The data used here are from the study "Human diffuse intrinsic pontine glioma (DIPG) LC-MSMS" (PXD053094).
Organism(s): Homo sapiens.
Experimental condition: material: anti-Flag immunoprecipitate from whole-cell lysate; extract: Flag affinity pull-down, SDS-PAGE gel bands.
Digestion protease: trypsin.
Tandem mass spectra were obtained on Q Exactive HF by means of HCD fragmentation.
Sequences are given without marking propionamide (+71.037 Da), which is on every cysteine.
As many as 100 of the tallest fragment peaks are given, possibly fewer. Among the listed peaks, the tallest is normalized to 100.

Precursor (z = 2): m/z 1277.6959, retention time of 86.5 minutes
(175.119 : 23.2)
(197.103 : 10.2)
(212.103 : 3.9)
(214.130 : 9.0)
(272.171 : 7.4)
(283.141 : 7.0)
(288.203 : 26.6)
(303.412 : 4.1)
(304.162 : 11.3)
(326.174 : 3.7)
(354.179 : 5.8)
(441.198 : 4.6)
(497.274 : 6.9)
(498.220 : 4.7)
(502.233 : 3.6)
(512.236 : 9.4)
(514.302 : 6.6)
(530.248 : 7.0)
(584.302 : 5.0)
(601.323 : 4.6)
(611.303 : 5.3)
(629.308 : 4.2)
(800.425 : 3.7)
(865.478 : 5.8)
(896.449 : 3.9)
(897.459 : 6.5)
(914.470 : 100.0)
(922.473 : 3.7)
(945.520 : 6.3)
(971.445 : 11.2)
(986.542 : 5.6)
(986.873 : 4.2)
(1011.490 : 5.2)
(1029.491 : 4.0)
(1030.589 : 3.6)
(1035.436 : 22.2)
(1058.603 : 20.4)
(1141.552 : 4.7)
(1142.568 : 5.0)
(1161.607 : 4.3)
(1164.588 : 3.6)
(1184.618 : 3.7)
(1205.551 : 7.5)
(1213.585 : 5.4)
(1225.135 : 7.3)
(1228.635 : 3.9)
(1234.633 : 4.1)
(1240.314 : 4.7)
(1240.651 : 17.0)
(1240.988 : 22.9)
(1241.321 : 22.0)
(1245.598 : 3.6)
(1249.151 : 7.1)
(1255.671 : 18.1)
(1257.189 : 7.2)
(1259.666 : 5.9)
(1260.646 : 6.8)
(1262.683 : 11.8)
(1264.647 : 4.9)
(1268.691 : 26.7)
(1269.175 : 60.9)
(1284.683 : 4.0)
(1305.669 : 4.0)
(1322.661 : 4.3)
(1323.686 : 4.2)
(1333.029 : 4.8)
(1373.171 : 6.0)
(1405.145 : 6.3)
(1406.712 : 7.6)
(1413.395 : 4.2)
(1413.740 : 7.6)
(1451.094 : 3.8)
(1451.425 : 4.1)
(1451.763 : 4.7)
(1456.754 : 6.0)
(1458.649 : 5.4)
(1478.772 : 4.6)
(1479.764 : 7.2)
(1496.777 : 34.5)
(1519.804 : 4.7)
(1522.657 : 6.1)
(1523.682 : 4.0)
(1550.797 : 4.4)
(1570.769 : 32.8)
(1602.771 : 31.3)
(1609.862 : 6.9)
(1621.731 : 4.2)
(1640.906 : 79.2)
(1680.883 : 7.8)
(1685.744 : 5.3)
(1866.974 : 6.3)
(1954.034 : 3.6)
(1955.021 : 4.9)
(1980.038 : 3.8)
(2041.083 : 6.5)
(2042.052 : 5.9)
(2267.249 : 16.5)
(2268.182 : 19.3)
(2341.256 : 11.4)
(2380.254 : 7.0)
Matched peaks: [(175.119, "y1"), (288.203, "y2"), (514.302, "y4"), (601.323, "y5"), (800.425, "y7"), (914.470, "y8"), (1029.491, "y9"), (1142.568, "y10"), (1255.671, "y11"), (1496.777, "y14"), (1609.862, "y15"), (1680.883, "y16"), (1866.974, "y18"), (1980.038, "y19"), (2341.256, "y22"), (1249.151, "y23++"), (214.130, "b2"), (945.520, "b9"), (1058.603, "b10"), (1640.906, "b16"), (1954.034, "b19"), (2041.083, "b20"), (2380.254, "b23"), (497.274, "y4-NH3"), (584.302, "y5-NH3"), (896.449, "y8-H2O"), (897.459, "y8-NH3"), (1011.490, "y9-H2O"), (1478.772, "y14-H2O"), (1479.764, "y14-NH3"), (1240.651, "y23-NH3++"), (197.103, "b2-NH3"), (1268.691, "precursor-H2O++"), (1269.175, "precursor-NH3++")]
Candidate: GRPYTLSVALPGSILDNAQSPELR
Chance of being right: 99%
Modifications: none; Chemical formula: C112H184N32O36; Monoisotopic mass: 2553.3551 Da; Precursor error: +8.7 ppm; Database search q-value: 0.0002